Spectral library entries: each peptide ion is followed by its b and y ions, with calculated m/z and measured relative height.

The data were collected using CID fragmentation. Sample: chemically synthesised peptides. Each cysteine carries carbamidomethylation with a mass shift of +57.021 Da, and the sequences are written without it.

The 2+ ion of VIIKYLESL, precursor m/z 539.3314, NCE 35
213.16 29 b(2);
219.13 16 y(2);
309.20 1 b(5)(2+);
326.24 6 b(3);
348.18 11 y(3);
365.75 1 b(6)(2+);
430.27 1 b(7)(2+);
433.26 2 y(7)(2+);
454.34 5 b(4);
461.26 2 y(4);
473.78 14 b(8)(2+);
489.80 2 y(8)(2+);
617.40 2 b(5);
624.32 9 y(5);
730.49 26 b(6);
752.42 15 y(6);
859.53 34 b(7);
865.50 100 y(7);
946.56 14 b(8);
978.59 2 y(8)

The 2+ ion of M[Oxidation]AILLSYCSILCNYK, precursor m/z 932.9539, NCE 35
310.18 5 y(2);
332.16 24 b(3);
424.22 15 y(3);
445.25 23 b(4);
529.24 1 y(8)(2+);
558.33 23 b(5);
584.25 51 y(4);
645.36 13 b(6);
654.29 2 y(10)(2+);
697.33 60 y(5);
710.83 2 y(11)(2+);
767.38 8 y(12)(2+);
808.43 10 b(7);
810.42 14 y(6);
823.92 7 y(13)(2+);
859.44 5 y(14)(2+);
897.45 49 y(7);
968.46 11 b(8);
1055.49 9 b(9);
1057.48 42 y(8);
1168.57 17 b(10);
1220.54 47 y(9);
1281.66 24 b(11);
1307.58 100 y(10);
1420.66 43 y(11);
1441.69 9 b(12);
1533.74 36 y(12);
1555.73 5 b(13);
1646.83 3 y(13);
1718.80 7 b(14)

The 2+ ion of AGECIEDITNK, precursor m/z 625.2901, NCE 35
258.11 7 b(3);
261.16 9 y(2);
362.20 46 y(3);
416.72 1 y(7)(2+);
418.14 12 b(4);
475.29 19 y(4);
496.74 13 y(8)(2+);
531.22 26 b(5);
561.26 11 y(9)(2+);
590.31 48 y(5);
660.27 13 b(6);
719.36 100 y(6);
775.29 15 b(7);
832.44 47 y(7);
888.38 36 b(8);
989.42 13 b(9);
992.47 42 y(8);
1103.47 4 b(10);
1121.51 1 y(9);
1178.54 1 y(10)

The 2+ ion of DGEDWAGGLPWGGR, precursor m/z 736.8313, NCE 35
232.14 1 y(2);
289.16 6 y(3);
302.10 2 b(3);
400.21 1 y(8)(2+);
417.13 4 b(4);
435.73 1 y(9)(2+);
475.24 3 y(4);
528.77 2 y(10)(2+);
572.29 100 y(5);
586.29 2 y(11)(2+);
603.20 10 b(5);
650.81 2 y(12)(2+);
674.24 22 b(6);
679.32 3 y(13)(2+);
685.38 9 y(6);
731.26 1 b(7);
742.40 8 y(7);
788.28 4 b(8);
799.42 51 y(8);
870.46 34 y(9);
901.37 53 b(9);
998.42 2 b(10);
1056.54 7 y(10);
1171.56 4 y(11);
1184.50 7 b(11);
1241.52 1 b(12);
1298.54 1 b(13)

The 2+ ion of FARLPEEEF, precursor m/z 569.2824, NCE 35
166.09 5 y(1);
219.11 1 b(2);
293.18 1 b(5)(2+);
295.13 3 y(2);
357.70 1 b(6)(2+);
375.21 7 b(3);
422.22 4 b(7)(2+);
424.17 2 y(3);
460.23 1 y(7)(2+);
486.74 100 b(8)(2+);
488.30 20 b(4);
495.75 1 y(8)(2+);
553.21 1 y(4);
585.35 2 b(5);
650.27 14 y(5);
714.39 12 b(6);
763.35 6 y(6);
843.44 24 b(7);
919.45 5 y(7);
972.48 28 b(8);
990.49 1 y(8)

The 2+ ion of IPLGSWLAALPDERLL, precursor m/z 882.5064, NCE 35
324.23 2 b(3);
381.25 2 b(4);
401.29 4 y(3);
468.28 1 b(5);
499.29 1 y(9)(2+);
530.33 41 y(4);
645.36 4 y(5);
654.36 15 b(6);
692.39 1 y(12)(2+);
720.90 1 y(13)(2+);
742.41 100 y(6);
760.42 14 b(14)(2+);
767.45 13 b(7);
777.44 1 y(14)(2+);
816.96 25 b(15)(2+);
825.96 27 y(15)(2+);
838.48 15 b(8);
855.49 39 y(7)